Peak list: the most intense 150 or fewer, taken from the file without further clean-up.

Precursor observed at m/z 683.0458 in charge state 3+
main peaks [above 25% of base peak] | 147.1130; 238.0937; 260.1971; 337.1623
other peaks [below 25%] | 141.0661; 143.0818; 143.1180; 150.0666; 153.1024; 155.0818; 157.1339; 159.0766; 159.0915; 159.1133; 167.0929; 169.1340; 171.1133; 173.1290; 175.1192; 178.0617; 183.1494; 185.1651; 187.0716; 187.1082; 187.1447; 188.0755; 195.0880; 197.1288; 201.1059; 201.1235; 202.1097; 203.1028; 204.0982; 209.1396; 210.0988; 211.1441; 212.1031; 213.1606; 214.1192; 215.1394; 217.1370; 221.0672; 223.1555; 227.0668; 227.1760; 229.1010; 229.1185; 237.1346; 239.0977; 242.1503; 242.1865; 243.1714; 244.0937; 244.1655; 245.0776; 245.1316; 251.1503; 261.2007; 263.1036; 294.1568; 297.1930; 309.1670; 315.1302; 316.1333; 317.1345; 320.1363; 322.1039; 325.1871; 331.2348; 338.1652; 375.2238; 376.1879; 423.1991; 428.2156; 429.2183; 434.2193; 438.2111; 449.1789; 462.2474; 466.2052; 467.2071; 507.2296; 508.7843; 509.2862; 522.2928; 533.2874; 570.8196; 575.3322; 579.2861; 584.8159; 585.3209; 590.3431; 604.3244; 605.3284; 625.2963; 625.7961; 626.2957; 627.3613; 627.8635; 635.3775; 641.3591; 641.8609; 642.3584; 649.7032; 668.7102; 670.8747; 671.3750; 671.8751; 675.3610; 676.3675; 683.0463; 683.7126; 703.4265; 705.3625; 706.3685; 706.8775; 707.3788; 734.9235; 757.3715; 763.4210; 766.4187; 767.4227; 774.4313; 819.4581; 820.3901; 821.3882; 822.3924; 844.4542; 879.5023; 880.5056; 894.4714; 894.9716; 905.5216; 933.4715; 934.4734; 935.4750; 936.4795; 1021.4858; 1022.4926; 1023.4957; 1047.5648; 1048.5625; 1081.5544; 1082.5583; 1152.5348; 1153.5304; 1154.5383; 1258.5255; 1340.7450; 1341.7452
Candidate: [+43.0058]-GHVELKPGGLHIMLFDLK, high
PTMs: carbamylation on the N-terminus | Molecular formula: C94H151N25O24S | Precursor mass error: +3.5 ppm | Intensity explained: 52% | Cleavages seen: 14 of 17 | Precursor neutral mass: 2046.116 Da
Peaks accounted for: 143.1180 = internal GL-CO; 147.1130 = y1; 155.0818 = internal PG; 171.1133 = internal GL; 201.1235 = internal VE-CO; 209.1396 = internal HV-CO; 210.0988 = a2; 212.1031 = internal PGG; 217.1370 = internal IM-CO; 223.1555 = internal LH-CO; 229.1185 = internal VE; 237.1346 = internal HV; 238.0937 = b2; 239.0977 = b2 13C; 242.1865 = y2-H2O; 243.1714 = y2-NH3; 245.1316 = internal IM; 251.1503 = internal LH; 260.1971 = y2; 261.2007 = y2 13C; 263.1036 = internal FD; 309.1670 = a3; 325.1871 = internal PGGL; 337.1623 = b3; 338.1652 = b3 13C; 375.2238 = y3; 376.1879 = internal LFD; 438.2111 = a4; 462.2474 = internal PGGLH; 466.2052 = b4; 467.2071 = b4 13C; 507.2296 = internal MLFD; 508.7843 = y8++; 509.2862 = y8++ 13C; 522.2928 = y4; 575.3322 = internal PGGLHI; 579.2861 = b5; 584.8159 = b11++; 585.3209 = b11++ 13C; 635.3775 = y5; 641.3591 = b12++; 641.8609 = b12++ 13C; 642.3584 = b12++ 13C2; 649.7032 = y17+++; 670.8747 = y12++; 671.3750 = y12++ 13C; 671.8751 = y12++ 13C2; 683.0463 = precursor+++; 734.9235 = y13++; 763.4210 = b14++; 766.4187 = y6; 767.4227 = y6 13C; 879.5023 = y7; 880.5056 = y7 13C; 894.4714 = b16++; 894.9716 = b16++ 13C; 905.5216 = y16++; 1340.7450 = y12; 1341.7452 = y12 13C

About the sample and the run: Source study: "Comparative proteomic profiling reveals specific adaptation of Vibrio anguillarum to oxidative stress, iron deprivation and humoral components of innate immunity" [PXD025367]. The sample was sourced from Vibrio anguillarum. Protease: trypsin. Spectra were recorded on Q Exactive using HCD fragmentation.